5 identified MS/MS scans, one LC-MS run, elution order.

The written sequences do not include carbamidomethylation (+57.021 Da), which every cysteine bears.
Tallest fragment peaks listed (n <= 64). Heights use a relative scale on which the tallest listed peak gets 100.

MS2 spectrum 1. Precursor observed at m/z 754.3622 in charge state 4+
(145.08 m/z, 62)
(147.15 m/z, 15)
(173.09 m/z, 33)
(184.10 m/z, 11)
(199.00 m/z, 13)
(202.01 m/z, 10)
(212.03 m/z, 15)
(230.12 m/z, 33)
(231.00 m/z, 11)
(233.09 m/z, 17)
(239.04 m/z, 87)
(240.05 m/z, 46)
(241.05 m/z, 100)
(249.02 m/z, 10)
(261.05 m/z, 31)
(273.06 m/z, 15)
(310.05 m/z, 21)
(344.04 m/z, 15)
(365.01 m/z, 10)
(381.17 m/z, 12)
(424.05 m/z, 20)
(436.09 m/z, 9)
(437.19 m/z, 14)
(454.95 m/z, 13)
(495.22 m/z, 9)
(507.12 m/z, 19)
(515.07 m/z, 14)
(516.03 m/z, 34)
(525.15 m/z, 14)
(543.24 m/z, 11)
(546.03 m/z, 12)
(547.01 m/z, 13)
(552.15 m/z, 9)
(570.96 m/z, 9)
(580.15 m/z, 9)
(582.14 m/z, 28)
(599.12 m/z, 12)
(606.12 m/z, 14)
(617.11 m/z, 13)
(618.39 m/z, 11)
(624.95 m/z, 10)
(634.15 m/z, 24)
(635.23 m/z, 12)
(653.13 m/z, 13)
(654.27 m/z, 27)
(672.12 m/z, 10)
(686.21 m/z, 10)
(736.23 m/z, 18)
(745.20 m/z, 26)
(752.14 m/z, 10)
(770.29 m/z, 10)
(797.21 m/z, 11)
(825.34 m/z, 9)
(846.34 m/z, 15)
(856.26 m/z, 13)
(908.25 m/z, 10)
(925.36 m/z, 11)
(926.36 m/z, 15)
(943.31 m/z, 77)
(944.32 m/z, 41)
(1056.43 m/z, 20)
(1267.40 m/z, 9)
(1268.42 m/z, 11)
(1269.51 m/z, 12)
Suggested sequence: TATKPYYTM(+15.99)EDVNNDKAIPTYSNAYK
ID confidence: 0.99
Assigned peaks:
(145.08 m/z, 62) [a2+]
(147.15 m/z, 15) [y1+]
(173.09 m/z, 33) [b2+]
(184.10 m/z, 11) [?]
(199.00 m/z, 13) [?]
(202.01 m/z, 10) [?]
(212.03 m/z, 15) [?]
(230.12 m/z, 33) [?]
(231.00 m/z, 11) [?]
(233.09 m/z, 17) [?]
(239.04 m/z, 87) [?]
(240.05 m/z, 46) [?]
(241.05 m/z, 100) [?]
(249.02 m/z, 10) [?]
(261.05 m/z, 31) [?]
(273.06 m/z, 15) [?]
(310.05 m/z, 21) [y2+]
(344.04 m/z, 15) [?]
(365.01 m/z, 10) [?]
(381.17 m/z, 12) [y3+]
(424.05 m/z, 20) [?]
(436.09 m/z, 9) [?]
(437.19 m/z, 14) [?]
(454.95 m/z, 13) [?]
(495.22 m/z, 9) [y4+]
(507.12 m/z, 19) [?]
(515.07 m/z, 14) [?]
(516.03 m/z, 34) [?]
(525.15 m/z, 14) [?]
(543.24 m/z, 11) [?]
(546.03 m/z, 12) [?]
(547.01 m/z, 13) [?]
(552.15 m/z, 9) [?]
(570.96 m/z, 9) [?]
(580.15 m/z, 9) [?]
(582.14 m/z, 28) [y5+]
(599.12 m/z, 12) [?]
(606.12 m/z, 14) [?]
(617.11 m/z, 13) [?]
(618.39 m/z, 11) [?]
(624.95 m/z, 10) [?]
(634.15 m/z, 24) [?]
(635.23 m/z, 12) [?]
(653.13 m/z, 13) [?]
(654.27 m/z, 27) [?]
(672.12 m/z, 10) [?]
(686.21 m/z, 10) [?]
(736.23 m/z, 18) [?]
(745.20 m/z, 26) [y6+]
(752.14 m/z, 10) [?]
(770.29 m/z, 10) [?]
(797.21 m/z, 11) [?]
(825.34 m/z, 9) [b7+]
(846.34 m/z, 15) [y7+]
(856.26 m/z, 13) [?]
(908.25 m/z, 10) [?]
(925.36 m/z, 11) [y8-H2O+]
(926.36 m/z, 15) [b8+]
(943.31 m/z, 77) [y8+]
(944.32 m/z, 41) [?]
(1056.43 m/z, 20) [y9+]
(1267.40 m/z, 9) [?]
(1268.42 m/z, 11) [?]
(1269.51 m/z, 12) [?]

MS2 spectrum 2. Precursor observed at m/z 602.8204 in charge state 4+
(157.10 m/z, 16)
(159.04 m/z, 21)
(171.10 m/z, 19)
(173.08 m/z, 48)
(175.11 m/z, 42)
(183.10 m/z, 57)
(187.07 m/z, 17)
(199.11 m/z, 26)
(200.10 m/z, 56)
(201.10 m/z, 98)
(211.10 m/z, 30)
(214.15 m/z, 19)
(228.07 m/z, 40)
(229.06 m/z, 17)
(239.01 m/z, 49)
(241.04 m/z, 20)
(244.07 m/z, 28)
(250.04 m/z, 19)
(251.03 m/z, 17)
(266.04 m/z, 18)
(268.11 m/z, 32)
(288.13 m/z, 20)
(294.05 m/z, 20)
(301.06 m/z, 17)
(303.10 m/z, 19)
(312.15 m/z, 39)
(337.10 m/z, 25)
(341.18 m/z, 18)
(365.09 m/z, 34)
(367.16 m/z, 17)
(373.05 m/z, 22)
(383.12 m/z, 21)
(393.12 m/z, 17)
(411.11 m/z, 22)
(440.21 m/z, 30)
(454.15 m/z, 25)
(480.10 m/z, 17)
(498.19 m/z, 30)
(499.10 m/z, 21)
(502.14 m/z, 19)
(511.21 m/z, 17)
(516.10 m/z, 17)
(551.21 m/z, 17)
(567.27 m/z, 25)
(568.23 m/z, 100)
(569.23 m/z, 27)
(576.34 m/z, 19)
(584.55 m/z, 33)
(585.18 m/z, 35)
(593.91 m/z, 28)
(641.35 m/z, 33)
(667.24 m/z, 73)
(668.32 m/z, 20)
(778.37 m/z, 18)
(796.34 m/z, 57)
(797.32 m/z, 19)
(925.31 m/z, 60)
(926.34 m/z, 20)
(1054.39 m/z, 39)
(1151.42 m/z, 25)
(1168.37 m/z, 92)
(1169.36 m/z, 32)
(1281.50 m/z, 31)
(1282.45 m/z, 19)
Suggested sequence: EVTVSPTSVNLINEEEVGAHKR
ID confidence: 0.99
Assigned peaks:
(157.10 m/z, 16) [?]
(159.04 m/z, 21) [?]
(171.10 m/z, 19) [?]
(173.08 m/z, 48) [?]
(175.11 m/z, 42) [y1+]
(183.10 m/z, 57) [?]
(187.07 m/z, 17) [?]
(199.11 m/z, 26) [?]
(200.10 m/z, 56) [?]
(201.10 m/z, 98) [a2+]
(211.10 m/z, 30) [?]
(214.15 m/z, 19) [?]
(228.07 m/z, 40) [?]
(229.06 m/z, 17) [?]
(239.01 m/z, 49) [?]
(241.04 m/z, 20) [?]
(244.07 m/z, 28) [?]
(250.04 m/z, 19) [?]
(251.03 m/z, 17) [?]
(266.04 m/z, 18) [?]
(268.11 m/z, 32) [?]
(288.13 m/z, 20) [?]
(294.05 m/z, 20) [?]
(301.06 m/z, 17) [?]
(303.10 m/z, 19) [y2+]
(312.15 m/z, 39) [?]
(337.10 m/z, 25) [?]
(341.18 m/z, 18) [?]
(365.09 m/z, 34) [?]
(367.16 m/z, 17) [?]
(373.05 m/z, 22) [?]
(383.12 m/z, 21) [?]
(393.12 m/z, 17) [?]
(411.11 m/z, 22) [b4-H2O+]
(440.21 m/z, 30) [y3+]
(454.15 m/z, 25) [?]
(480.10 m/z, 17) [?]
(498.19 m/z, 30) [?]
(499.10 m/z, 21) [?]
(502.14 m/z, 19) [?]
(511.21 m/z, 17) [y4+]
(516.10 m/z, 17) [b5+]
(551.21 m/z, 17) [y5-NH3+]
(567.27 m/z, 25) [?]
(568.23 m/z, 100) [y5+]
(569.23 m/z, 27) [y5+ M+1]
(576.34 m/z, 19) [?]
(584.55 m/z, 33) [?]
(585.18 m/z, 35) [a6+ or y10++]
(593.91 m/z, 28) [?]
(641.35 m/z, 33) [y11++]
(667.24 m/z, 73) [y6+]
(668.32 m/z, 20) [y6+ M+1]
(778.37 m/z, 18) [y7-H2O+]
(796.34 m/z, 57) [y7+]
(797.32 m/z, 19) [y7+ M+1]
(925.31 m/z, 60) [y8+]
(926.34 m/z, 20) [y8+ M+1]
(1054.39 m/z, 39) [y9+]
(1151.42 m/z, 25) [y10-NH3+]
(1168.37 m/z, 92) [y10+]
(1169.36 m/z, 32) [y10+ M+1]
(1281.50 m/z, 31) [y11+]
(1282.45 m/z, 19) [y11+ M+1]

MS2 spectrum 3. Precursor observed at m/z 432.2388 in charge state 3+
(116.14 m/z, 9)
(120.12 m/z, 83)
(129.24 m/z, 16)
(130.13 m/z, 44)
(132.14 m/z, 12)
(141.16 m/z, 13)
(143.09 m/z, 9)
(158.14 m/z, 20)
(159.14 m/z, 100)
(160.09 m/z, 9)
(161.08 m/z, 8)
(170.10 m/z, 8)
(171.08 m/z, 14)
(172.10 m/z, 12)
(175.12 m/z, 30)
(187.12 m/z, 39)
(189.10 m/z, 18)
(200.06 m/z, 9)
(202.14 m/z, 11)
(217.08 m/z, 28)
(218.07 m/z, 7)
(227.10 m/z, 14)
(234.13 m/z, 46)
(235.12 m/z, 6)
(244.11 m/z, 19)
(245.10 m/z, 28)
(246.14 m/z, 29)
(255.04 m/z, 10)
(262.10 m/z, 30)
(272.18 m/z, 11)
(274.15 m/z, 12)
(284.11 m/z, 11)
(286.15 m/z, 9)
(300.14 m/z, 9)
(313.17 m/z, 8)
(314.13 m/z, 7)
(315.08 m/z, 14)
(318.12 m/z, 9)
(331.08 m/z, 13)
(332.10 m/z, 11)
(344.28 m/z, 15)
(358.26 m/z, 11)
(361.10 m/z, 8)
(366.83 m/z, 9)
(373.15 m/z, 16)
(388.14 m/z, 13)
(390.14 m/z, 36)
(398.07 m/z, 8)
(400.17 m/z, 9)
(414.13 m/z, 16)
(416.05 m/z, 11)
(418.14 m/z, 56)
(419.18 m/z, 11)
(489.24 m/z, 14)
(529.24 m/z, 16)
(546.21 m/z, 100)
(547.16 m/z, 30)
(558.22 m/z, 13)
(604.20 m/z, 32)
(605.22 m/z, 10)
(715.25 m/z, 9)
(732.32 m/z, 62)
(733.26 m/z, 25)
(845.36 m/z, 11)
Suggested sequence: NFSTLWGVSRK
ID confidence: 0.99
Assigned peaks:
(116.14 m/z, 9) [?]
(120.12 m/z, 83) [imm F]
(129.24 m/z, 16) [?]
(130.13 m/z, 44) [?]
(132.14 m/z, 12) [?]
(141.16 m/z, 13) [?]
(143.09 m/z, 9) [?]
(158.14 m/z, 20) [?]
(159.14 m/z, 100) [imm W]
(160.09 m/z, 9) [?]
(161.08 m/z, 8) [?]
(170.10 m/z, 8) [?]
(171.08 m/z, 14) [?]
(172.10 m/z, 12) [?]
(175.12 m/z, 30) [?]
(187.12 m/z, 39) [?]
(189.10 m/z, 18) [?]
(200.06 m/z, 9) [?]
(202.14 m/z, 11) [?]
(217.08 m/z, 28) [?]
(218.07 m/z, 7) [?]
(227.10 m/z, 14) [?]
(234.13 m/z, 46) [a2+]
(235.12 m/z, 6) [?]
(244.11 m/z, 19) [b2-H2O+]
(245.10 m/z, 28) [?]
(246.14 m/z, 29) [?]
(255.04 m/z, 10) [?]
(262.10 m/z, 30) [b2+]
(272.18 m/z, 11) [?]
(274.15 m/z, 12) [?]
(284.11 m/z, 11) [?]
(286.15 m/z, 9) [y2-NH3+]
(300.14 m/z, 9) [?]
(313.17 m/z, 8) [?]
(314.13 m/z, 7) [?]
(315.08 m/z, 14) [?]
(318.12 m/z, 9) [?]
(331.08 m/z, 13) [b3-H2O+]
(332.10 m/z, 11) [?]
(344.28 m/z, 15) [?]
(358.26 m/z, 11) [?]
(361.10 m/z, 8) [?]
(366.83 m/z, 9) [y6++]
(373.15 m/z, 16) [y3-NH3+]
(388.14 m/z, 13) [?]
(390.14 m/z, 36) [y3+]
(398.07 m/z, 8) [?]
(400.17 m/z, 9) [?]
(414.13 m/z, 16) [?]
(416.05 m/z, 11) [?]
(418.14 m/z, 56) [?]
(419.18 m/z, 11) [?]
(489.24 m/z, 14) [y4+]
(529.24 m/z, 16) [?]
(546.21 m/z, 100) [y5+]
(547.16 m/z, 30) [y5+ M+1]
(558.22 m/z, 13) [?]
(604.20 m/z, 32) [?]
(605.22 m/z, 10) [?]
(715.25 m/z, 9) [?]
(732.32 m/z, 62) [y6+]
(733.26 m/z, 25) [y6+ M+1]
(845.36 m/z, 11) [y7+]

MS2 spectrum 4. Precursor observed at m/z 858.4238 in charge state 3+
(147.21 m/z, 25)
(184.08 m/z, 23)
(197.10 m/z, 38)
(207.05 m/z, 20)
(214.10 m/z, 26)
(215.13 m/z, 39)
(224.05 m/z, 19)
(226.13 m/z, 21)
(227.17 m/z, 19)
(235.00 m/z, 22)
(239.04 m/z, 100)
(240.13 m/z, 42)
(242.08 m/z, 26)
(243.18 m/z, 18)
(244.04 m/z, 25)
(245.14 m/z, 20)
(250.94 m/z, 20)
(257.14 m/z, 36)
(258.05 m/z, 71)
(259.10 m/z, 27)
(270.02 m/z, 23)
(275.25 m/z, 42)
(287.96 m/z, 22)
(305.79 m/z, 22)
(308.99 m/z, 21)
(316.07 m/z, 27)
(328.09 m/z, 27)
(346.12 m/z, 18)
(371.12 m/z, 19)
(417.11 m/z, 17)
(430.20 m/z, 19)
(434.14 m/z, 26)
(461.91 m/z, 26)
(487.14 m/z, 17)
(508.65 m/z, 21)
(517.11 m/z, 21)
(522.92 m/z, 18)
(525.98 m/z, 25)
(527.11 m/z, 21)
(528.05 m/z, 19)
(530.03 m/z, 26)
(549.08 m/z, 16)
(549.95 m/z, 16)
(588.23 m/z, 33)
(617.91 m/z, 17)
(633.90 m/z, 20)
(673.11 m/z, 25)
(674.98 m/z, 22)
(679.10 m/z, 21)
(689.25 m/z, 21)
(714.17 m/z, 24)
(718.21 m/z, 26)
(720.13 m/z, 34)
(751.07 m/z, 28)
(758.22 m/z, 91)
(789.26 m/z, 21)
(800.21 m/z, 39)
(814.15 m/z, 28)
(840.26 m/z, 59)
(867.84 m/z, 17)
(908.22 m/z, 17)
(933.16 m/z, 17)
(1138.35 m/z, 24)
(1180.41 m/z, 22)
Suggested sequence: KLGYSGNSTDDKQIDEAYAELQK
ID confidence: 0.99
Assigned peaks:
(147.21 m/z, 25) [y1+]
(184.08 m/z, 23) [?]
(197.10 m/z, 38) [?]
(207.05 m/z, 20) [?]
(214.10 m/z, 26) [a2+]
(215.13 m/z, 39) [?]
(224.05 m/z, 19) [b2-H2O+]
(226.13 m/z, 21) [?]
(227.17 m/z, 19) [?]
(235.00 m/z, 22) [?]
(239.04 m/z, 100) [?]
(240.13 m/z, 42) [?]
(242.08 m/z, 26) [b2+]
(243.18 m/z, 18) [?]
(244.04 m/z, 25) [?]
(245.14 m/z, 20) [?]
(250.94 m/z, 20) [?]
(257.14 m/z, 36) [y2-H2O+]
(258.05 m/z, 71) [y2-NH3+]
(259.10 m/z, 27) [?]
(270.02 m/z, 23) [?]
(275.25 m/z, 42) [y2+ or b5++]
(287.96 m/z, 22) [?]
(305.79 m/z, 22) [?]
(308.99 m/z, 21) [?]
(316.07 m/z, 27) [?]
(328.09 m/z, 27) [?]
(346.12 m/z, 18) [?]
(371.12 m/z, 19) [y3-NH3+]
(417.11 m/z, 17) [?]
(430.20 m/z, 19) [?]
(434.14 m/z, 26) [?]
(461.91 m/z, 26) [?]
(487.14 m/z, 17) [?]
(508.65 m/z, 21) [?]
(517.11 m/z, 21) [y4+]
(522.92 m/z, 18) [?]
(525.98 m/z, 25) [?]
(527.11 m/z, 21) [?]
(528.05 m/z, 19) [?]
(530.03 m/z, 26) [?]
(549.08 m/z, 16) [b5+]
(549.95 m/z, 16) [?]
(588.23 m/z, 33) [y5+]
(617.91 m/z, 17) [?]
(633.90 m/z, 20) [b12++]
(673.11 m/z, 25) [?]
(674.98 m/z, 22) [?]
(679.10 m/z, 21) [?]
(689.25 m/z, 21) [?]
(714.17 m/z, 24) [?]
(718.21 m/z, 26) [y12++]
(720.13 m/z, 34) [b7+]
(751.07 m/z, 28) [?]
(758.22 m/z, 91) [?]
(789.26 m/z, 21) [b8-H2O+]
(800.21 m/z, 39) [?]
(814.15 m/z, 28) [?]
(840.26 m/z, 59) [?]
(867.84 m/z, 17) [?]
(908.22 m/z, 17) [b9+]
(933.16 m/z, 17) [?]
(1138.35 m/z, 24) [b11+]
(1180.41 m/z, 22) [?]

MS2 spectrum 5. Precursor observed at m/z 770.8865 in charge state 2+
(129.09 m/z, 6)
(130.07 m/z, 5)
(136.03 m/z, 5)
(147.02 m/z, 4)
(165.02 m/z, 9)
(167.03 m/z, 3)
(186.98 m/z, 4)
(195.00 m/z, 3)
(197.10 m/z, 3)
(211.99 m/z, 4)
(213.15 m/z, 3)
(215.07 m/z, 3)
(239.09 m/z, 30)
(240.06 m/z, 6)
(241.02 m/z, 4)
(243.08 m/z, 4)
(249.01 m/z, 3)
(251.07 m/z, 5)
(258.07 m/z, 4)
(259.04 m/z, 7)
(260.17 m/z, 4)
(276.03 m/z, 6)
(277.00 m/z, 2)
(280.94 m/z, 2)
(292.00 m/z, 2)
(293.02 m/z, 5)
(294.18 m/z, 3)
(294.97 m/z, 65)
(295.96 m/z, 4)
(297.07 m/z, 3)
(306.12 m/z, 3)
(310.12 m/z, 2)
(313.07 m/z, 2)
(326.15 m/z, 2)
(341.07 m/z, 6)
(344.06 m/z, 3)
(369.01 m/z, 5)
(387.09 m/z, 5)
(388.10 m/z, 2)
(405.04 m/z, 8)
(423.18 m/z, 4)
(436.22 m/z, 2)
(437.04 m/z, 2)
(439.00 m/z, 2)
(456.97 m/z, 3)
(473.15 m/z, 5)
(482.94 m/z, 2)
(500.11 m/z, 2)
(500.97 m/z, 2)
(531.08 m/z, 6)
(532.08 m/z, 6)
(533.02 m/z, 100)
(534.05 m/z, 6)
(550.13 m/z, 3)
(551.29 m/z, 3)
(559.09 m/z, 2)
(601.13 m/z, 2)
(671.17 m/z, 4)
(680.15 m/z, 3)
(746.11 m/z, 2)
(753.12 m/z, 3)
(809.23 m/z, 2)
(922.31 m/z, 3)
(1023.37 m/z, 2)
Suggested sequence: M(+15.99)QELTLEEQYIK
ID confidence: 0.90
Assigned peaks:
(129.09 m/z, 6) [y1-H2O+]
(130.07 m/z, 5) [?]
(136.03 m/z, 5) [imm Y]
(147.02 m/z, 4) [y1+]
(165.02 m/z, 9) [?]
(167.03 m/z, 3) [?]
(186.98 m/z, 4) [?]
(195.00 m/z, 3) [?]
(197.10 m/z, 3) [?]
(211.99 m/z, 4) [?]
(213.15 m/z, 3) [?]
(215.07 m/z, 3) [?]
(239.09 m/z, 30) [?]
(240.06 m/z, 6) [?]
(241.02 m/z, 4) [?]
(243.08 m/z, 4) [y2-NH3+]
(249.01 m/z, 3) [?]
(251.07 m/z, 5) [?]
(258.07 m/z, 4) [b2-H2O+]
(259.04 m/z, 7) [b2-NH3+]
(260.17 m/z, 4) [?]
(276.03 m/z, 6) [b2+]
(277.00 m/z, 2) [?]
(280.94 m/z, 2) [?]
(292.00 m/z, 2) [?]
(293.02 m/z, 5) [?]
(294.18 m/z, 3) [?]
(294.97 m/z, 65) [?]
(295.96 m/z, 4) [?]
(297.07 m/z, 3) [?]
(306.12 m/z, 3) [?]
(310.12 m/z, 2) [?]
(313.07 m/z, 2) [?]
(326.15 m/z, 2) [?]
(341.07 m/z, 6) [?]
(344.06 m/z, 3) [?]
(369.01 m/z, 5) [?]
(387.09 m/z, 5) [b3-H2O+]
(388.10 m/z, 2) [?]
(405.04 m/z, 8) [?]
(423.18 m/z, 4) [y3+]
(436.22 m/z, 2) [?]
(437.04 m/z, 2) [?]
(439.00 m/z, 2) [?]
(456.97 m/z, 3) [?]
(473.15 m/z, 5) [?]
(482.94 m/z, 2) [?]
(500.11 m/z, 2) [b4-H2O+]
(500.97 m/z, 2) [?]
(531.08 m/z, 6) [?]
(532.08 m/z, 6) [?]
(533.02 m/z, 100) [y4-H2O+]
(534.05 m/z, 6) [y4-H2O+ M+1]
(550.13 m/z, 3) [?]
(551.29 m/z, 3) [?]
(559.09 m/z, 2) [?]
(601.13 m/z, 2) [b5-H2O+]
(671.17 m/z, 4) [?]
(680.15 m/z, 3) [?]
(746.11 m/z, 2) [?]
(753.12 m/z, 3) [?]
(809.23 m/z, 2) [y6+]
(922.31 m/z, 3) [y7+]
(1023.37 m/z, 2) [y8+]

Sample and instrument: Organisms in this study: Vibrio cholerae O1 biovar El Tor str. N16961 and Vibrio phage ICP1_2006_E. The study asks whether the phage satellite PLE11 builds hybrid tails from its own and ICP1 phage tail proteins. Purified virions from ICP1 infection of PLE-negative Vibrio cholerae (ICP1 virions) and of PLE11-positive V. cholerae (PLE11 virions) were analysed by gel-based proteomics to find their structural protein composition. Conditions of this sample: strain: ICP1_2006_Dha_E deltaCRISPR deltacas2-3; material: purified ICP1 virions; genotype: PLE-negative host; treatment: infection with ICP1_2006_Dha_E deltaCRISPR deltacas2-3 at MOI 2.5. Peptides were generated by digestion with trypsin. Mass spectrometer: Orbitrap Fusion Lumos. Fragmentation method: HCD. Fragments were measured at unit resolution, so match them within 0.5 m/z.